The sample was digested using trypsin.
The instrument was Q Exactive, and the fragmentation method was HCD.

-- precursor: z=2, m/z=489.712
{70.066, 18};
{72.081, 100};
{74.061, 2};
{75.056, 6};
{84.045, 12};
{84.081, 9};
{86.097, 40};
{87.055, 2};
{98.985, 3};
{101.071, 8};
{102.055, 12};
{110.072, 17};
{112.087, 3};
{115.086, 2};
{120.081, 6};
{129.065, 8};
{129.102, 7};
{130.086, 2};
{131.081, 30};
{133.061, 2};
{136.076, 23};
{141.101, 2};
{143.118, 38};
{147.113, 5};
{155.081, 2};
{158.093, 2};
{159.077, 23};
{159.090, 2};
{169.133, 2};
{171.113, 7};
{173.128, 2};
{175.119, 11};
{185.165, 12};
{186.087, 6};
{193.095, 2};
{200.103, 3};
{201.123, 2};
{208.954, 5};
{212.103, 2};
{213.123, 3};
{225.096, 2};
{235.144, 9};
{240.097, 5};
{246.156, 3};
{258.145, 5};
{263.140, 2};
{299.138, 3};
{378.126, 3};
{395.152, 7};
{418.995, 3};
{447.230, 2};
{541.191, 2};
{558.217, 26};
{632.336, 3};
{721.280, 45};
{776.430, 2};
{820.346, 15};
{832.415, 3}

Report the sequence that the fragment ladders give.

The precursor at m/z 489.712 with charge 2+ has a neutral mass of 977.409 Da.

y ions: C-terminus first, starting mass water plus a proton (19.018):
y1 175.119: +156.101 = R
y2 246.156: +71.037 = A
y3 395.152: +148.996 = C(+45.99)
y4 558.217: +163.065 = Y
y5 721.280: +163.063 = Y
y6 820.346: +99.066 = V
Going from the last y ion to the whole peptide (MH+): 158.07 = a gap, perhaps A + S, or G + T

b-ion series, N-terminus onward, starting at 1.007 (a proton):
b2 159.077: +158.070 = a gap, perhaps A + S, or G + T
b3 258.145: +99.068 = V

Reading, N- to C-terminus: [158.070]VYYC[Methylthio]AR (unresolved stretches are given as masses).

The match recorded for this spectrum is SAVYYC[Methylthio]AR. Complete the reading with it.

The gap of 158.070 is SA, calculated 158.069.
The whole peptide comes to 977.410 Da, against 977.409 measured.

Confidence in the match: 99%
Peak identities:
175.12: y1
246.16: y2
395.15: y3
558.22: y4
721.28: y5
820.35: y6
159.08: b2
258.15: b3
158.09: y1-NH3
378.13: y3-NH3
541.19: y4-NH3
131.08: a2
143.12: int. AV-CO
171.11: int. AV
235.14: int. VY-CO
263.14: int. VY
72.08: Imm-V
112.09: Imm-R-NH3
136.08: Imm-Y